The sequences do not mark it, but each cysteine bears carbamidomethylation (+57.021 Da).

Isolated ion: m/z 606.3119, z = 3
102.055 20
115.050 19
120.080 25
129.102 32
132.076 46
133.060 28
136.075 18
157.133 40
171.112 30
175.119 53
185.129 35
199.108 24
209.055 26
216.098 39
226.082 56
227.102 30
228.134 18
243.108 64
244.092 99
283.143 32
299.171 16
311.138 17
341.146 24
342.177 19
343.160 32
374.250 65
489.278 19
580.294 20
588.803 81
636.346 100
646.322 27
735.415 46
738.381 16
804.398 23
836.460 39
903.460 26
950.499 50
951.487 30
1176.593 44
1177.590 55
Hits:
1. NQVALN(+0.98)PQN(+0.98)TVFDAKR: toss-up
2. NQVALN(+0.98)PQ(+0.98)NTVFDAKR: toss-up
3. NQVALNPQ(+0.98)N(+0.98)TVFDAKR: long shot
From protein: Heat shock 70 kDa protein 1A (HSPA1A, P0DMV8) | Protein positions: 57-72 | Species: Homo sapiens | Precursor neutral mass: 1815.914 Da
Annotation (top candidate): 636.346: y5, 244.092: int(QN(+0.98)), 588.803: y10++, 374.250: y3, 243.108: b2, 226.082: b2-NH3, 1177.590: y10 isotope, 175.119: y1, 735.415: y6, 1176.593: y10, 157.133: int(AL-CO), 216.098: int(QN(+0.98)-CO), 836.460: y7, 185.129: int(AL), 951.487: y8, 171.112: int(VA), 646.322: y11++, 120.080: F immonium, 341.146: int(N(+0.98)PQ), 580.294: y10-NH3++, 342.177: b3, 489.278: y4, 228.134: int(QV), 738.381: b7, 299.171: int(QVA)

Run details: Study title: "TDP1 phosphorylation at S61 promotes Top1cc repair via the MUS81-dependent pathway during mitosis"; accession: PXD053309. The sample was taken from Homo sapiens. The study asks how CDK1-dependent phosphorylation of TDP1 at S61 controls repair of trapped topoisomerase 1–DNA complexes during mitosis. Mass spectrometry of anti-FLAG immunoprecipitated FLAG-TDP1 from MCF-7 breast cancer cells was used to identify TDP1 phosphorylation sites, comparing camptothecin-treated and untreated cells. Anti-FLAG immunoprecipitation of FLAG-TDP1 from MCF-7 cells; gel band reduced (TCEP), alkylated (iodoacetamide), in-gel trypsin digestion, C18 cleanup; label-free LC-MS/MS on a Q Exactive. Protein cleavage by trypsin. Acquisition details: instrument Q Exactive, fragmentation HCD.